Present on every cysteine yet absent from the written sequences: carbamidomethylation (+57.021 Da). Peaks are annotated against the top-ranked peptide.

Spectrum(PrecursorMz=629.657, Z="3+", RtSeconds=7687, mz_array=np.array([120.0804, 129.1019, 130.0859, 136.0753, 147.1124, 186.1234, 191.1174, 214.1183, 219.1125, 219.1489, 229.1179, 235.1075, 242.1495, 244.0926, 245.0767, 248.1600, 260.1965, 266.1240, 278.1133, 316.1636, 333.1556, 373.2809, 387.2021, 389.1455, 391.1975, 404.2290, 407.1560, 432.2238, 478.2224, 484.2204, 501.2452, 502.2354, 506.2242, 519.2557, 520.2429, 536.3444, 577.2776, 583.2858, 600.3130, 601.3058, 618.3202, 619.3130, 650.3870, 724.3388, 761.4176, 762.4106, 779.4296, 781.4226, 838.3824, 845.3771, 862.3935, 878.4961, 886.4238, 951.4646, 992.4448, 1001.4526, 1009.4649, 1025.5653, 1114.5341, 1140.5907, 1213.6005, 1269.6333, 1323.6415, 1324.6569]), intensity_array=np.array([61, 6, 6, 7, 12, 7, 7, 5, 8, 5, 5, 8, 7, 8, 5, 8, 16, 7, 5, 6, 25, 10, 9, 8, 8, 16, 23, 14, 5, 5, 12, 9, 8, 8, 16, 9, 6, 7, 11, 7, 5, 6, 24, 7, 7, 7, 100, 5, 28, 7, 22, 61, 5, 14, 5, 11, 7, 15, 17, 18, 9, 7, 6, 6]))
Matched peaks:
120.08  Imm-F
129.10  y(1)-H2O
130.09  y(1)-NH3
136.08  Imm-Y
147.11  y(1)
186.12  internal NV-CO
191.12  a(2)
214.12  internal NV
219.11  b(2)
229.12  internal VE
244.09  internal EN
245.08  internal ED
260.20  y(2)
278.11  internal NY
333.16  b(3)
373.28  y(3)
389.15  internal ENY-H2O
391.20  internal NYI
404.23  a(4)
407.16  internal ENY
432.22  b(4)
501.25  b(5)-H2O
506.22  internal VENY
519.26  b(5)
520.24  internal ENYI
536.34  y(4)
600.31  b(6)-H2O
618.32  b(6)
650.39  y(5)
761.42  y(6)-H2O
779.43  y(6)
862.39  b(8)
878.50  y(7)
1009.46  b(9)
1025.57  y(8)
1140.59  y(9)
1269.63  y(10)
Sequences that fit:
1) FANVSVEDFVENYIIK, confident
Mods: none
Intensity explained: 73%
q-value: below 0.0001
Measured neutral mass: 1885.949 Da
Residues the ladder does not order: F1-A2

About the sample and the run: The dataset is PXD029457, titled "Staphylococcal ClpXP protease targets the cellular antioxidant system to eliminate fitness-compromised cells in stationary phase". Sample species: Staphylococcus aureus. Protein digestion was performed with trypsin. Spectra were acquired on Orbitrap Fusion Lumos.